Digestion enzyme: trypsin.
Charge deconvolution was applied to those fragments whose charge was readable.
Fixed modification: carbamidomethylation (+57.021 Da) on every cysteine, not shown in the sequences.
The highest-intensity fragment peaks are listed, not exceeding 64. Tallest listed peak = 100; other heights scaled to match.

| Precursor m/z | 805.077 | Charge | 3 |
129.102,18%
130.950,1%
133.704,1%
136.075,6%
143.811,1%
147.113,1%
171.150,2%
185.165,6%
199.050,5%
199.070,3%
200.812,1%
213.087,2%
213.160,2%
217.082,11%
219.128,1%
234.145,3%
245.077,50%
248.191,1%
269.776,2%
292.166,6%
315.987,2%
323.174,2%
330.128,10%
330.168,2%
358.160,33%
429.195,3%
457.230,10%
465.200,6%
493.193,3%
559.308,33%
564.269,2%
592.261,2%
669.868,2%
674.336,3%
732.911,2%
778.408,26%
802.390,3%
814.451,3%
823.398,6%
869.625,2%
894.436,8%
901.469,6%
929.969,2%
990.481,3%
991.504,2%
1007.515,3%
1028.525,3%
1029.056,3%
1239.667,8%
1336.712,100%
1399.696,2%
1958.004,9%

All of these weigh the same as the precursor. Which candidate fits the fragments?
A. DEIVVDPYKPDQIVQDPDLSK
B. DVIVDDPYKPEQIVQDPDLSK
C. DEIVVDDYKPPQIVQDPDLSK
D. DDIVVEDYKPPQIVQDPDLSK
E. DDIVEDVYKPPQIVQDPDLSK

Chosen: C (DEIVVDDYKPPQIVQDPDLSK). Matched b and y ions per candidate: 11 for A, 7 for B, 15 for C, 11 for D and 11 for E.

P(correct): 99%
Assignments:
y1: 147.113
y2: 234.145
y5: 559.308
y6: 674.336
y7: 802.390
y8: 901.469
y11: 1239.667
y12: 1336.712
y13 2+: 732.911
y14 2+: 814.451
y18 2+: 1028.525
b2: 245.077
b3: 358.160
b4: 457.230
b12: 1399.696
y1-H2O: 129.102
a2: 217.082
a3: 330.168
int. IV-CO: 185.165
int. DP: 213.087
int. IV: 213.160
int. YK: 292.166
int. PPQ: 323.174
int. VDD: 330.128
int. VVDD: 429.195
int. VDDY: 493.193
imm(Y): 136.075